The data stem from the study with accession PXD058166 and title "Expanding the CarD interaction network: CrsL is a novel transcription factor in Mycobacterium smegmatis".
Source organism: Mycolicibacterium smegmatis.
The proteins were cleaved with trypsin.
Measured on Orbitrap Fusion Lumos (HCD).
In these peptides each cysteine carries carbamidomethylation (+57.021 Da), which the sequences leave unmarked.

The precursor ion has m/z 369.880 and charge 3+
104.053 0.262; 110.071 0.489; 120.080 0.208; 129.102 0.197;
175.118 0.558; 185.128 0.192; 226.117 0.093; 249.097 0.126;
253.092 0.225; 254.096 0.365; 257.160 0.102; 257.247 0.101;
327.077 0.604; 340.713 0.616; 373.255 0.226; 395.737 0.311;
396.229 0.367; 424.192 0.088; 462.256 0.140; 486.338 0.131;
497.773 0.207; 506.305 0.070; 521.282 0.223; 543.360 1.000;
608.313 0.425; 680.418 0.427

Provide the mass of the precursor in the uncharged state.
Result 1106.618 Da; calc: (m/z − 1.00728) × 3.

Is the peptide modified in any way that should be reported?
None.

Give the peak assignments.
y1 +R 175.118; y3 +VV 373.255; y4 +L 486.338; y5 +G 543.360; y6 +H 680.418; y6^2 340.713; y8^2 +DQ 462.256; y9^2 +A 497.773; b2 +LA 185.128; y2-NH3 257.160; y7-NH3^2 396.229; imm(H) 110.071

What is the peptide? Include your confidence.
LADQHGLVVR, probability 0.99

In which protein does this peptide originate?
histidine kinase (MSMEI_1598, I7G4G6), residues 672 to 681; the same sequence is also encoded elsewhere (other genes: 1).

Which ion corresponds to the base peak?
m/z: 543.360 | Ion: y5 | Description: the last 5 residues (GLVVR), charge 1+